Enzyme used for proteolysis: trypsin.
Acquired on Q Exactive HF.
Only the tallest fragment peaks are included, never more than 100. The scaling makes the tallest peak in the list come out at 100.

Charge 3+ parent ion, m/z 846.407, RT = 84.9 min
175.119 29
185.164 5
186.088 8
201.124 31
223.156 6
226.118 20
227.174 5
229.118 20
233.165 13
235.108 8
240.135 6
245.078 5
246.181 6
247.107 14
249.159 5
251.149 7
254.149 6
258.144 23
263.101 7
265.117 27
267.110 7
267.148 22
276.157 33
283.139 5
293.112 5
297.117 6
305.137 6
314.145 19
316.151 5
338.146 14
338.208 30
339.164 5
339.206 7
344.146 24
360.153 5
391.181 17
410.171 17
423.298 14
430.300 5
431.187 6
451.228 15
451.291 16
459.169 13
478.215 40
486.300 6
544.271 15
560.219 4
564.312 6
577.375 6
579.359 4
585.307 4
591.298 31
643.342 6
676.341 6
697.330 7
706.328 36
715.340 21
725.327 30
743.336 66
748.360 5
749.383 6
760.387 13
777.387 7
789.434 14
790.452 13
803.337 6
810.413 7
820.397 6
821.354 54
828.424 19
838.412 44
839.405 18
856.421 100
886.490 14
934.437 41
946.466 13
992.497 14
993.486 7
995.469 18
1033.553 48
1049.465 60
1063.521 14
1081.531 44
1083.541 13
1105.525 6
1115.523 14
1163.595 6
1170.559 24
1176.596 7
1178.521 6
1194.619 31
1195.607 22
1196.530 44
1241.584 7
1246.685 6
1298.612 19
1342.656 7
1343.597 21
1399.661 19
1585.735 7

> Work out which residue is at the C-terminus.
Residue: lysine (K).

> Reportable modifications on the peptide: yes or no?
No reportable modification.

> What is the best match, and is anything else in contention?
EYLAEHIPGALFFDIDDLSDEK
Match confidence: firm

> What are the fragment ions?
201.124 internal LS, 223.156 internal HI-CO, 226.118 internal PGA, 229.118 internal DI, 235.108 internal FD-CO, 245.078 internal DE, 251.149 internal HI, 258.144 y2-H2O, 263.101 internal FD, 265.117 a2, 267.110 internal EH, 276.157 y2, 293.112 b2, 316.151 internal DLS, 338.146 internal AEH, 339.206 internal IPGA, 344.146 internal DID, 391.181 y3, 410.171 internal FFD, 451.228 internal LAEH, 459.169 internal DIDD, 478.215 y4, 591.298 y5, 706.328 y6, 715.340 a6, 725.327 b6-H2O, 743.336 b6, 803.337 y7-H2O, 821.354 y7, 828.424 a7, 838.412 b7-H2O, 856.421 b7, 934.437 y8, 1049.465 y9, 1063.521 b10-H2O, 1081.531 b10, 1176.596 b11-H2O, 1178.521 y10-H2O, 1194.619 b11, 1196.530 y10, 1343.597 y11

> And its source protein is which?
Sulfurtransferase (SAMN04488557_2105, A0A1I7NGG5, Hyphomicrobium facile), residues 61 to 82; number of other genes with the same peptide: 1.